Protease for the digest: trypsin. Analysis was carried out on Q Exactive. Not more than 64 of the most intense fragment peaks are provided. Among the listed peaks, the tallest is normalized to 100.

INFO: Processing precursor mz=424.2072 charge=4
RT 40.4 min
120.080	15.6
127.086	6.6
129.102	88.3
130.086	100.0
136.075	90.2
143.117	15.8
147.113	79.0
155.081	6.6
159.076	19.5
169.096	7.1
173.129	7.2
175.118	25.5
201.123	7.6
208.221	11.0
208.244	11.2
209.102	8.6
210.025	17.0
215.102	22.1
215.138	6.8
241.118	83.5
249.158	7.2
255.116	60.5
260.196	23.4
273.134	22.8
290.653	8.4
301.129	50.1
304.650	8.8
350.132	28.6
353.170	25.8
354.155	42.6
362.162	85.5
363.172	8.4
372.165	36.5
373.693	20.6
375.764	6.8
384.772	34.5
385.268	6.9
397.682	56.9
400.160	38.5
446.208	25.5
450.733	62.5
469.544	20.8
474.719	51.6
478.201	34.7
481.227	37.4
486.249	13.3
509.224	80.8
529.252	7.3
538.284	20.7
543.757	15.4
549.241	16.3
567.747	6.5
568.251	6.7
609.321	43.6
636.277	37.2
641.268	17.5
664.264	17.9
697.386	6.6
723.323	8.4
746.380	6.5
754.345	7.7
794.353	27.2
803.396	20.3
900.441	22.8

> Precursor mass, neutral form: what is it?
The value is 1692.800 Da, the product of (m/z − 1.00728) and 4.

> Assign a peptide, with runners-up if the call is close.
#1 HYAHVDAPGHADYIK | 0.99

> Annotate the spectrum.
130.086: y1-17, 136.075: Imm-Y, 129.102: y1-18, 362.162: b6^2, 509.224: b4, 147.113: y1, 450.733: y8^2, 255.116: b4^2, 397.682: b7^2, 474.719: b9^2, 301.129: b2, 609.321: y5, 354.155: b3-18, 481.227: a4, 636.277: b12^2, 372.165: b3, 478.201: internal PGHAD, 350.132: internal ADY, 794.353: b7, 446.208: b8^2, 260.196: y2, 273.134: a2, 215.102: internal VD, 538.284: y4, 373.693: y6^2, 803.396: y7, 641.268: internal PGHADY, 543.757: y10^2, 486.249: y9^2, 304.650: b5^2, 209.102: internal AH, 723.323: b6, 169.096: internal AP, 127.086: internal PG-28, 155.081: internal PG, 746.380: y6

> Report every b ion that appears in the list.
b2, b3, b4, b5, b6, b7, b8, b9 and b12.

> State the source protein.
Elongation factor Tu (tuf, A0A9R0NR97), residues 78 to 92.

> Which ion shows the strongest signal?
The peak at m/z 130.086 is the ion y1-17, which here means the last residue (K), charge 1+ after loss of ammonia.